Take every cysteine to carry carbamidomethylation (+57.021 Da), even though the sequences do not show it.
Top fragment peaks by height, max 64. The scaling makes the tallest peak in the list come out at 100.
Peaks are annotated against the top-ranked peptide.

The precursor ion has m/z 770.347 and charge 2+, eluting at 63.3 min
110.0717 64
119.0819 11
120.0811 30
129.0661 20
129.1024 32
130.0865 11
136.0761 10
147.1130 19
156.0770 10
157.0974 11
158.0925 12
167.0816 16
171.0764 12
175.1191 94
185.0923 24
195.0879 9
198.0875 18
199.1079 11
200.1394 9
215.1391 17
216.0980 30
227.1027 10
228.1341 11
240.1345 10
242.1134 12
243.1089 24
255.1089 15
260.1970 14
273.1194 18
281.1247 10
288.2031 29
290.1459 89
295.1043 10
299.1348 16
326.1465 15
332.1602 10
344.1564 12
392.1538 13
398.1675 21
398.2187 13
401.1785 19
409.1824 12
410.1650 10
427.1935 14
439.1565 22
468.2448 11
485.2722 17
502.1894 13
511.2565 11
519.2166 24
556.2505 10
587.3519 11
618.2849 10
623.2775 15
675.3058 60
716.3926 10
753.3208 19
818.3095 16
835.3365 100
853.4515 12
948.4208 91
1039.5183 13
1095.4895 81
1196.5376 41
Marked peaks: 175.12 (y1 +R), 290.15 (y2 +D), 519.22 (y4 +ND), 618.28 (y5 +V), 675.31 (y6 +G), 835.34 (y7 +C), 948.42 (y8 +L), 1095.49 (y9 +F), 1196.54 (y10 +T), 129.07 (b2 +AG), 243.11 (b3 +N), 344.16 (b4 +T), 158.09 (y1-NH3), 273.12 (y2-NH3), 502.19 (y4-NH3), 818.31 (y7-NH3), 326.15 (b4-H2O), 427.19 (b5-H2O), 129.10 (int. GV-CO), 157.10 (int. GV), 198.09 (int. NT-H2O), 216.10 (int. NT), 120.08 (F immonium)
Top hit: AGNTTFLCGVNDDR - near certain
Formula: C62H98N20O24S; Cleavages seen: 11 of 13; Order taken from the database: A1-G2, N11-D12

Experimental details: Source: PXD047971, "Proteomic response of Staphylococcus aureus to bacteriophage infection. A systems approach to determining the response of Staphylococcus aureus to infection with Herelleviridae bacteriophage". Taxonomy: Staphylococcus aureus. Experimental condition: strain: SA191REV (sequence type 239); material: cells; medium: LB. The proteins underwent trypsin digestion. For these measurements the instrument was Q Exactive HF.